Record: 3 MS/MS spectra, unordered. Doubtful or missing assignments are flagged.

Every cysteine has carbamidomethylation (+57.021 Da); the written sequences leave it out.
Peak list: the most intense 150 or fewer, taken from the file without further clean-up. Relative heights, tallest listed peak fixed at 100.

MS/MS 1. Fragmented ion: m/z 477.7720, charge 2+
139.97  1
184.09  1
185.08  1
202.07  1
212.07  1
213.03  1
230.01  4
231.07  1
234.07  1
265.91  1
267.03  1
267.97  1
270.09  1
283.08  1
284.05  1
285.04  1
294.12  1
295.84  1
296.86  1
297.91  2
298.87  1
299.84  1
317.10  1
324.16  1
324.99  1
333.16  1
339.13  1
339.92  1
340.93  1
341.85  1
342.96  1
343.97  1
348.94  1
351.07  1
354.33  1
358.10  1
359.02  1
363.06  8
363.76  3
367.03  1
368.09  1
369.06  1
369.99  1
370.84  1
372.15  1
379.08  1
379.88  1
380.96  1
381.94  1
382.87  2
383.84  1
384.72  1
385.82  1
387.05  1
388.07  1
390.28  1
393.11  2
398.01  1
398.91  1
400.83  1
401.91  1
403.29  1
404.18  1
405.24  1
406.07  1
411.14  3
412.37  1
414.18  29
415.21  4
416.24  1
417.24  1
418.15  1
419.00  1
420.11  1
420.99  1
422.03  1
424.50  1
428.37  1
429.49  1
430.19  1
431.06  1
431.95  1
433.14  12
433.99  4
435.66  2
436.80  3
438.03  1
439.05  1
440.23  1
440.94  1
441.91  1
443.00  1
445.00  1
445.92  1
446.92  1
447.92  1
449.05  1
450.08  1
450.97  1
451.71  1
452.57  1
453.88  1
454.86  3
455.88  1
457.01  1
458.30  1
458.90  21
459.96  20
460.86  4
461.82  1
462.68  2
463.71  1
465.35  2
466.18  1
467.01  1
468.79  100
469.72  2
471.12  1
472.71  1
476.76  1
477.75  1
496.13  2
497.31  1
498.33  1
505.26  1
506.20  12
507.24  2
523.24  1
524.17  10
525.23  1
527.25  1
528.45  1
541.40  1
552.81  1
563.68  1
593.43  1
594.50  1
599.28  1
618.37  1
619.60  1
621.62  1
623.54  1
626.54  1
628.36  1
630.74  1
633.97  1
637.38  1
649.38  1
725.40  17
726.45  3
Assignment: QTPTLPAAR
ID confidence: 80%
Lower-ranked matches: none found
Assignments: 230.01 b2, 363.06 y7++, 411.14 b4-NH3, 414.18 y4, 415.21 y4 M+1, 468.79 prec-H2O++, 524.17 b5-NH3, 525.23 b5-NH3 M+1, 725.40 y7, 726.45 y7 M+1

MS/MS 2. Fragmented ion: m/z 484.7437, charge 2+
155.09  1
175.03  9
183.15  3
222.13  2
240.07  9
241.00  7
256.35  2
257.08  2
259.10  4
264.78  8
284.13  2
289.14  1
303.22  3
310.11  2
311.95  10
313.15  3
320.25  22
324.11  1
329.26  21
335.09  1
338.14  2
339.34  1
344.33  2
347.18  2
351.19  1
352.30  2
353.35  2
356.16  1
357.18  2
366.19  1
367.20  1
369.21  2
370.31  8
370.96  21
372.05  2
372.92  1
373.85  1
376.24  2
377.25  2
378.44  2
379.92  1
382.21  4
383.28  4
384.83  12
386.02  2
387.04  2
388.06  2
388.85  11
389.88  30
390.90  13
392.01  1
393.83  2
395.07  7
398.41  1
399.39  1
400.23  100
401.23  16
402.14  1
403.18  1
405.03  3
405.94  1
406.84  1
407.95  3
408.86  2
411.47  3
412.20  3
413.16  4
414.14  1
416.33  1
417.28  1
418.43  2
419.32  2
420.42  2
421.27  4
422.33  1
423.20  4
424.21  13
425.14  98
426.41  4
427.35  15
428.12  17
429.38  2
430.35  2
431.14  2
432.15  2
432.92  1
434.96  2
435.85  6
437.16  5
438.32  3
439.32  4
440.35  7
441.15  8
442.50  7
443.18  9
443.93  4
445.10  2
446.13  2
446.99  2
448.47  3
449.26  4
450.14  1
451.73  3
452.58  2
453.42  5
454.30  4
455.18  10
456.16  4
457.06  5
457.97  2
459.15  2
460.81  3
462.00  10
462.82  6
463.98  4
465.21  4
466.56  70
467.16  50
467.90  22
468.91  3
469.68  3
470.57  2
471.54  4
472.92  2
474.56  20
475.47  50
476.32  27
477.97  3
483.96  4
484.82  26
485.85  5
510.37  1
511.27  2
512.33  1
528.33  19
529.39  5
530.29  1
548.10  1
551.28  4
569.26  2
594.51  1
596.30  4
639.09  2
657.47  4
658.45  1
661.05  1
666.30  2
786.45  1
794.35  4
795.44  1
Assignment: [Gln->pyro-Glu]-QAEEKPQR
ID confidence: 99%
Lower-ranked matches: none found
Modified residues: cyclisation to pyroglutamate on the N-terminus; Elemental formula: C40H65N13O15; Calculated monoisotopic mass: 967.4723 Da; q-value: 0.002; Protein match: Cytoskeleton-associated protein 5 (Ckap5, A2AGT5)
Assignments: 175.03 y1, 183.15 b2, 264.78 y4++, 303.22 y2, 311.95 b3, 329.26 y5++, 400.23 y3, 401.23 y3 M+1, 423.20 b4-H2O, 424.21 b4-NH3, 441.15 b4, 475.47 prec-H2O++, 528.33 y4, 529.39 y4 M+1, 551.28 b5-H2O, 657.47 y5, 658.45 y5 M+1, 794.35 b7, 795.44 b7 M+1

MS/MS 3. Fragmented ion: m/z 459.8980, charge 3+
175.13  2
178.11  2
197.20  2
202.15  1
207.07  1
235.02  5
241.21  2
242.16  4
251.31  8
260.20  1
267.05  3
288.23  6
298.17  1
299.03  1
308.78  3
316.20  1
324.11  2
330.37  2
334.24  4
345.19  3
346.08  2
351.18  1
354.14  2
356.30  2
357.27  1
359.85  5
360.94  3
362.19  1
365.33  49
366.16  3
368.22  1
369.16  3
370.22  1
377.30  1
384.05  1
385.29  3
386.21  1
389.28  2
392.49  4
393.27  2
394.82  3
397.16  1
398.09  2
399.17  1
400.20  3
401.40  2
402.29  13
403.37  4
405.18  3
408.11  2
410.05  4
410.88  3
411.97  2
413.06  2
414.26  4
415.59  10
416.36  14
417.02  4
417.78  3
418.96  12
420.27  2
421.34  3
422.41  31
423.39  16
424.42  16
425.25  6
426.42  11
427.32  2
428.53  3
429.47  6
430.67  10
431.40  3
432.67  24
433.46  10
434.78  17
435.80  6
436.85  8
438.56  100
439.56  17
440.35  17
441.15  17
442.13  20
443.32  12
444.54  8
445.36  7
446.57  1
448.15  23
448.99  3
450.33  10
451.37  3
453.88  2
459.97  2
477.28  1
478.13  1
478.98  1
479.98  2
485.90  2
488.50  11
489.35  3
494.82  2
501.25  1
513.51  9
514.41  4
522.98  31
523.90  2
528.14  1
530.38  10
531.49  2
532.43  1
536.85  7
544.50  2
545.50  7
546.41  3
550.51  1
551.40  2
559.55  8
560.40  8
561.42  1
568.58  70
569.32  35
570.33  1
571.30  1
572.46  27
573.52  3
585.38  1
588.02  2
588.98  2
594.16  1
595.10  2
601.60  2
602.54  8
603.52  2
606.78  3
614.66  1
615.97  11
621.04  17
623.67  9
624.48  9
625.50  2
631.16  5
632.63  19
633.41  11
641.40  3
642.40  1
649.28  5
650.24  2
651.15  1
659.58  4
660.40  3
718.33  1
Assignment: none found

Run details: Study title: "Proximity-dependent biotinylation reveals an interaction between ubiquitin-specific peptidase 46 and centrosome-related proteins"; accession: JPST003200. Species sampled: Mus musculus. The protein sample was treated with trypsin for digestion. Expect fragment mass errors of up to 0.5 m/z.